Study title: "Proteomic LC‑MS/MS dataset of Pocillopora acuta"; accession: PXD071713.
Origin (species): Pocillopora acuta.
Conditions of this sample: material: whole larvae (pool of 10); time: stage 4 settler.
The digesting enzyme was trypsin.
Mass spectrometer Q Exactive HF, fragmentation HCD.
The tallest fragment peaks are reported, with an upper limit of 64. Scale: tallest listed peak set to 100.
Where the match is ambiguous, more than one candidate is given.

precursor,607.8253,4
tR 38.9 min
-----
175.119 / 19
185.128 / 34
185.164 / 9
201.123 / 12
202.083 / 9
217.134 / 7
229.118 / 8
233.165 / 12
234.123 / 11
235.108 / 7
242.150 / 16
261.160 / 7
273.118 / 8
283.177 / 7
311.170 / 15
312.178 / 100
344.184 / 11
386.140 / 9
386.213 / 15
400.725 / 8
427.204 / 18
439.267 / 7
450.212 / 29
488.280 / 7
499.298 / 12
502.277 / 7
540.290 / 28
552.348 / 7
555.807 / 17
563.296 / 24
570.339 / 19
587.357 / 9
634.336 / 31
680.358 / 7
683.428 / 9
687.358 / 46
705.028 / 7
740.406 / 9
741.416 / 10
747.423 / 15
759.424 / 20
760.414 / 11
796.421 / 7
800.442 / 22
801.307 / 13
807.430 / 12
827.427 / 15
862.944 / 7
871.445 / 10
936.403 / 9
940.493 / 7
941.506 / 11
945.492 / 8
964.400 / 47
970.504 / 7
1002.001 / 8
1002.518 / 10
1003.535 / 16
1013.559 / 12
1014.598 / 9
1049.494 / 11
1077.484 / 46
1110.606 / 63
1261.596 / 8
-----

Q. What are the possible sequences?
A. LAIQNFQDM[Oxidation]LKPGGVLFIDHR
Confidence: 0.99
Other possibilities: none close

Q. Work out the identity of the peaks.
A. y2 (312.178) | y10 (1110.606) | y5 (687.358) | b2 (185.128) | y4 (540.290) | y6 (800.442) | y1 (175.119) | y3 (427.204) | y10^2 (555.807) | internal IQ (242.150) | internal PGGV (311.170) | internal LF-CO (233.165) | internal ID-CO (201.123) | y9 (1013.559) | y14^2 (807.430) | y5^2 (344.184) | internal ID (229.118) | y6^2 (400.725) | internal KPG (283.177) | internal LF (261.160)

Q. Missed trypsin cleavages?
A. Missed cleavages: none.

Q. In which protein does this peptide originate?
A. Glycine N-methyltransferase (pdam_00022364, A0A3M6UJI5, Pocillopora damicornis), residues 158 to 178 (other genes whose proteins hold it: 1).

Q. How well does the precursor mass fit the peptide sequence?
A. Expected m/z 607.8256; deviation -0.5 ppm.